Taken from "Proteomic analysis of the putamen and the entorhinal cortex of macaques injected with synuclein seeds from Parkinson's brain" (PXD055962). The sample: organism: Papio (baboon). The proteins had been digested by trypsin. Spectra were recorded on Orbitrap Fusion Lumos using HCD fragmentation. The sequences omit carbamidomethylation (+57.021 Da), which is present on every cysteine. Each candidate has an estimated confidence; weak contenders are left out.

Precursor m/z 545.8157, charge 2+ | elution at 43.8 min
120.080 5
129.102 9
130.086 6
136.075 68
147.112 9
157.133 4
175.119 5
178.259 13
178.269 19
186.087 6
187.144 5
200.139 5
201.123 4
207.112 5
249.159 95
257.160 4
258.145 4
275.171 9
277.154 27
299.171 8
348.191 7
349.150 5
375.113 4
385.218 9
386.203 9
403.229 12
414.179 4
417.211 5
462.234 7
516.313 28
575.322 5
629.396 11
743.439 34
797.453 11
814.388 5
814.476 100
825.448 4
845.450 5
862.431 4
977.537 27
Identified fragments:
- 129.102: y1-H2O
- 130.086: y1-NH3
- 136.075: imm. Y
- 147.112: y1
- 186.087: int(AN)
- 249.159: a2
- 257.160: y2-H2O
- 258.145: y2-NH3
- 275.171: y2
- 277.154: b2
- 299.171: int(ANI)
- 348.191: b3
- 349.150: int(YAN)
- 385.218: y3-H2O
- 386.203: y3-NH3
- 403.229: y3
- 462.234: b4
- 516.313: y4
- 575.322: b5
- 629.396: y5
- 743.439: y6
- 797.453: y7-NH3
- 814.476: y7
- 977.537: y8
Suggested sequence: LYANILQQK
P(correct): 0.99
Chemical formula: C50H83N13O14
Cleavages seen: 8 of 8
Protein: AP-3 complex subunit delta (AP3D1, A0A0A0MVH6)
Measured neutral mass: 1089.617 Da